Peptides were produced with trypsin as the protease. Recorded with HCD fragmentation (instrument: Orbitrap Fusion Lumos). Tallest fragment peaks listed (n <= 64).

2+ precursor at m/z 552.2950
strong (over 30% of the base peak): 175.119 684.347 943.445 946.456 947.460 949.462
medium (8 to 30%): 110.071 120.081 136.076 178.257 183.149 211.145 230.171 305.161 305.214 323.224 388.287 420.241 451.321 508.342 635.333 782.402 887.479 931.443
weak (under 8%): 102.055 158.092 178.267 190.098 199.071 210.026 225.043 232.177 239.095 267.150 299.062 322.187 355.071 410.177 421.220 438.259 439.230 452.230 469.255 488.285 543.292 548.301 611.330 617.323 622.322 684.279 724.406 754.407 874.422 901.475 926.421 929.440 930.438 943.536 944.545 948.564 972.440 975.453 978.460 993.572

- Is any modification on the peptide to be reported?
  Yes, specifically a TMTpro tag on the N-terminus.

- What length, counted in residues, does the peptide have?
  The peptide is 7 residues long.

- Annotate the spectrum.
  y1+ 175.119 | y2+ 322.187 | y3+ 469.255 | y6+ 684.347 | b1+ 420.241 | b3+ 548.301 | b4+ 635.333 | b5+ 782.402 | y1-NH3+ 158.092 | y2-NH3+ 305.161 | y3-NH3+ 452.230 | b4-H2O+ 617.323 | a5+ 754.407 | parent-H2O++ 543.292 | Imm-F 120.081 | whole tag 305.214

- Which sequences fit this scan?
  (tmtpro)-DAGSFFR 98%

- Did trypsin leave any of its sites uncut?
  Count: 0.

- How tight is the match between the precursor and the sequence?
  The calculated m/z equals 552.2939; accordingly, the error equals +2.0 ppm.

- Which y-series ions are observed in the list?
  y1, y2, y3 and y6.